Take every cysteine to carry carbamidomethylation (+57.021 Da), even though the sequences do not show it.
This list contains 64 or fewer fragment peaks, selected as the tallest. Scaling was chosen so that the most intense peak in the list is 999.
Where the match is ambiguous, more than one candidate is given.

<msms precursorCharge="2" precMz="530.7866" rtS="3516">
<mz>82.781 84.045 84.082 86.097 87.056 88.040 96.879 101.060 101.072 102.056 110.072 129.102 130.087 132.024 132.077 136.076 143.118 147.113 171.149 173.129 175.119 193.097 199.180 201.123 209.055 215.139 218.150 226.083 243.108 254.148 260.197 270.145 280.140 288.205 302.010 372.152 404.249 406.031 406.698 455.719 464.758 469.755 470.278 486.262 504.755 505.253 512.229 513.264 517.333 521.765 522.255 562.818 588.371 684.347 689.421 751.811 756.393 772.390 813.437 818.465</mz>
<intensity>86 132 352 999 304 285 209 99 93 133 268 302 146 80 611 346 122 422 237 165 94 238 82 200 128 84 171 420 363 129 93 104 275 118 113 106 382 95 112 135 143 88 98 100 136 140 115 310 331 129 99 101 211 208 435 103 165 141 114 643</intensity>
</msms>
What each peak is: 147.113 is y1 | 218.150 is y2 | 404.249 is y4 | 517.333 is y5 | 588.371 is y6 | 689.421 is y7 | 818.465 is y8 | 243.108 is b2 | 372.152 is b3 | 129.102 is y1-18 | 130.087 is y1-17 | 201.123 is y2-17 | 464.758 is y9-18^2+ | 226.083 is b2-17 | 87.056 is a1 | 84.045 is immonium E-18 | 84.082 is immonium K-17 | 86.097 is immonium L/I | 101.072 is immonium Q | 102.056 is immonium E
Best candidate: NQETAISVAK (high, 99%)
Calculated monoisotopic mass: 1059.5560 Da; Backbone bonds with an ion: 7 of 9; Source protein: 26S proteasome regulatory subunit 8 homolog (RPT6, Q01939); Position in protein: 393-402; Species: Saccharomyces cerevisiae; Residues the ladder does not order: N1-Q2, S7-V8

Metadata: This sample is of Saccharomyces cerevisiae origin. Proteins were proteolysed with trypsin. The peptide ions were fragmented by HCD; the mass spectrometer was Q Exactive.